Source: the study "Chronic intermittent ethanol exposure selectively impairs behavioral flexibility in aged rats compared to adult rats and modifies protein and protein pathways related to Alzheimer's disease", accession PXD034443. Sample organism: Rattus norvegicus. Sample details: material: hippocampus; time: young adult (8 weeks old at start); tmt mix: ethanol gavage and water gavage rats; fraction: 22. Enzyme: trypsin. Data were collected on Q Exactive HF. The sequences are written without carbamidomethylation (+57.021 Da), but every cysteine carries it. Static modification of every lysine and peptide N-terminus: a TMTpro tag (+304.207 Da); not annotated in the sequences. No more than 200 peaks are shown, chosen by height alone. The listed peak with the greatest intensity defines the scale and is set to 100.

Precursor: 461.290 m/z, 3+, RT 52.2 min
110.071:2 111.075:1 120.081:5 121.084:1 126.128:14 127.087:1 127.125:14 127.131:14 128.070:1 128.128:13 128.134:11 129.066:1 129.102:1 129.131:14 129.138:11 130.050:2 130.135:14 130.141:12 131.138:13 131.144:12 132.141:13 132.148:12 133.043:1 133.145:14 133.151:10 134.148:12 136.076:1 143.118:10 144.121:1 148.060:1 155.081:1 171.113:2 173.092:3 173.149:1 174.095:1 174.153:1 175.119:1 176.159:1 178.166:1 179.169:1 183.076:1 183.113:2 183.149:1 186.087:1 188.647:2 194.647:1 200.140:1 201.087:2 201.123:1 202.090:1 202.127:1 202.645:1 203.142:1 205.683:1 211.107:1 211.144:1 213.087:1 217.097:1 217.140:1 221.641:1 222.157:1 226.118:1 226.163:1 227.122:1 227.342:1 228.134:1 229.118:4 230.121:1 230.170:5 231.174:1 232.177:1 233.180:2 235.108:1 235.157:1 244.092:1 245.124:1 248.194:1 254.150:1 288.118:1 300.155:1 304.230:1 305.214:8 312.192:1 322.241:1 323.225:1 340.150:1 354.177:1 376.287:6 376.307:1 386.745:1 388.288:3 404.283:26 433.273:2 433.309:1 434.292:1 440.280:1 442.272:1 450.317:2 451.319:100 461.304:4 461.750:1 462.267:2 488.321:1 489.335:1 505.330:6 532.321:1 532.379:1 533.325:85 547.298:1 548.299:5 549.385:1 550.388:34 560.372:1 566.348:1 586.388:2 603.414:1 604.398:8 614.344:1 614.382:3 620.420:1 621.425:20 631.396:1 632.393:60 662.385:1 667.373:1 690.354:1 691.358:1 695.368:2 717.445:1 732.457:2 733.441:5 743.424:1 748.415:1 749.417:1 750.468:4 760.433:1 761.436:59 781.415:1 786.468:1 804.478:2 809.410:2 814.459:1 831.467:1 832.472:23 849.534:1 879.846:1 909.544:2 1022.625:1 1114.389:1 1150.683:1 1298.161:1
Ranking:
1) VEVEAVK, 0.99
Mods: only the fixed ones
Calculated monoisotopic mass: 1380.8474 Da
Share of listed intensity explained: 90%
Bond coverage: 6 of 6
Protein match: SRC kinase signaling inhibitor 1 (Srcin1, Q9QXY2)
Residues: 827-833
Precursor neutral mass: 1380.848 Da
Assignments: 451.319 y1+, 533.325 b2+, 632.393 b3+, 761.436 b4+, 550.388 y2+, 404.283 b1+, 832.472 b5+, 621.425 y3+, 130.135 tag reporter, 129.131 tag reporter, 127.131 tag reporter, 126.128 tag reporter, 127.125 tag reporter, 133.145 tag reporter, 128.128 tag reporter, 132.141 tag reporter, 131.138 tag reporter, 131.144 tag reporter, 130.141 tag reporter, 132.148 tag reporter, 134.148 tag reporter, 128.134 tag reporter, 129.138 tag reporter, 133.151 tag reporter, 143.118 internal AV-CO, 305.214 tag ion, 604.398 a3+, 376.287 a1+, 505.330 a2+, 733.441 y4-NH3+, 750.468 y4+, 229.118 internal EV, 614.382 b3-H2O+, 173.092 internal EA-CO, 804.478 a5+, 201.087 internal EA, 732.457 y4-H2O+, 171.113 internal AV, 743.424 b4-H2O+, 201.123 internal EV-CO, 183.076 internal EA-H2O, 434.292 y1-NH3+, 814.459 b5-H2O+, 144.121 internal AV-CO isotope, 300.155 internal VEA, 211.107 internal EV-H2O, 433.309 y1-H2O+, 174.095 internal EA-CO isotope, 230.121 internal EV isotope, 849.534 y5+, 532.379 y2-H2O+, 202.127 internal EV-CO isotope, 603.414 y3-H2O+, 202.090 internal EA isotope, 226.163 y1++